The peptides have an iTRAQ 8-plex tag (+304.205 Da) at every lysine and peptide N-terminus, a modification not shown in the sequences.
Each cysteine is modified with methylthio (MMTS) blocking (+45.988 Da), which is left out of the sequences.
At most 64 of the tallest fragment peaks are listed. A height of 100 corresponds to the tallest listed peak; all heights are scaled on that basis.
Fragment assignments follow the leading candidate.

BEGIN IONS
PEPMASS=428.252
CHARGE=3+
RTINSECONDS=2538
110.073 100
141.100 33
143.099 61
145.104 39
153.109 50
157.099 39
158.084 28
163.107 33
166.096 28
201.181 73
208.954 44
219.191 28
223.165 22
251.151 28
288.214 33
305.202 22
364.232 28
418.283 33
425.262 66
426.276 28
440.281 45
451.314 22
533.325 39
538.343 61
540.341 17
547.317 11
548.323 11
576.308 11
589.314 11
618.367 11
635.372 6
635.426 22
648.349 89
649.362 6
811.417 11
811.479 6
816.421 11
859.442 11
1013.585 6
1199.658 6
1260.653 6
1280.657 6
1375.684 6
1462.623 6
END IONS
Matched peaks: y3 = 425.262 | y4 = 538.343 | b2 = 533.325 | b3 = 648.349 | y5-NH3 = 618.367 | int LHL = 364.232 | Imm-H = 110.073
Putative IDs:
- LDDPLHLR (prob. 95%)
Mods: only the fixed ones
Backbone bonds with an ion: 4 of 7
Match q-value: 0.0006
Protein: Huntingtin-interacting protein 1-related protein (HIP1R, O75146)
Position in protein: 642-649
Protein's organism: Homo sapiens
Observed mass: 1281.734 Da
Residues the ladder does not order: L1-D2, H6-R8

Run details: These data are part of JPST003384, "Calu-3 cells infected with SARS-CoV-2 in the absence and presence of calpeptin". The sample is from Homo sapiens. Recorded for this sample: strain: Calu-3; material: cells. The sample was digested using trypsin. The instrument used was TripleTOF 5600.